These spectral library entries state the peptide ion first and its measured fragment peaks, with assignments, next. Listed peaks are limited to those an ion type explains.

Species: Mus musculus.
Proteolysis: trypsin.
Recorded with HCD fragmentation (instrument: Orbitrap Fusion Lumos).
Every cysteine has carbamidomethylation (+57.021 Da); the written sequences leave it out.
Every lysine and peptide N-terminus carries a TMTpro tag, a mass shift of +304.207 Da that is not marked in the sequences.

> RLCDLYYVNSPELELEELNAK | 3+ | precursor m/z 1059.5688
136.076 , 12 = Imm-Y
199.107 , 9 = internal-PE-CO
214.119 , 8 = internal-VN
215.139 , 16 = internal-EL-CO
227.103 , 33 = internal-PE
243.134 , 26 = internal-EL
305.215 , 13 = whole tag
314.135 , 8 = internal-SPE
340.187 , 21 = internal-PEL
425.232 , 21 = b4++
451.320 , 100 = y1
469.229 , 24 = internal-PELE
522.357 , 74 = y2
563.307 , 38 = b6++
619.378 , 13 = y3-NH3
636.402 , 69 = y3
644.838 , 73 = b7++
694.373 , 30 = b8++
749.485 , 35 = y4
751.391 , 52 = b9++
785.901 , 19 = b10-H2O++
786.405 , 20 = b10-H2O++ iso1
794.911 , 52 = b10++
849.461 , 41 = b4
860.521 , 11 = y5-H2O
878.528 , 35 = y5
907.954 , 48 = b12++
962.547 , 19 = b5
964.500 , 20 = b13++
1007.568 , 25 = y6
1020.516 , 13 = b14-NH3++
1029.021 , 24 = b14++
1097.610 , 22 = a6
1120.652 , 17 = y7
1125.606 , 33 = b6
1260.674 , 16 = a7
1288.667 , 32 = b7
1359.747 , 14 = a8
1387.733 , 28 = b8
1501.789 , 10 = b9
1588.813 , 22 = b10
1814.915 , 11 = b12
Confidence: confident

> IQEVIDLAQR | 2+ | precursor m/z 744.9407
158.092 , 4 = y1-NH3
175.119 , 22 = y1
200.103 , 4 = internal-AQ
229.118 , 3 = internal-EV
286.152 , 7 = y2-NH3
303.177 , 4 = y2
305.214 , 18 = whole tag
357.188 , 4 = y3-NH3
374.215 , 6 = y3
390.304 , 15 = a1
418.299 , 31 = b1
487.299 , 100 = y4
546.357 , 11 = b2
585.298 , 6 = y5-NH3
602.327 , 5 = y5
647.406 , 5 = a3
675.400 , 23 = b3
715.410 , 6 = y6
736.422 , 4 = p-NH3++
774.469 , 15 = b4
814.478 , 13 = y7
887.553 , 7 = b5
943.522 , 10 = y8
1002.580 , 40 = b6
1053.570 , 4 = y9-H2O
1054.553 , 4 = y9-NH3
1071.581 , 31 = y9
1115.664 , 9 = b7
1186.705 , 6 = b8
Confidence: confident

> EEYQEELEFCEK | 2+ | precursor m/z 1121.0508
305.215 , 63 = whole tag
434.259 , 67 = b1
451.321 , 100 = y1
563.298 , 43 = b2
726.365 , 51 = b3
740.389 , 73 = y3
854.423 , 50 = b4
887.469 , 46 = y4
1112.508 , 46 = b6
1113.504 , 59 = b6 iso1
Confidence: confident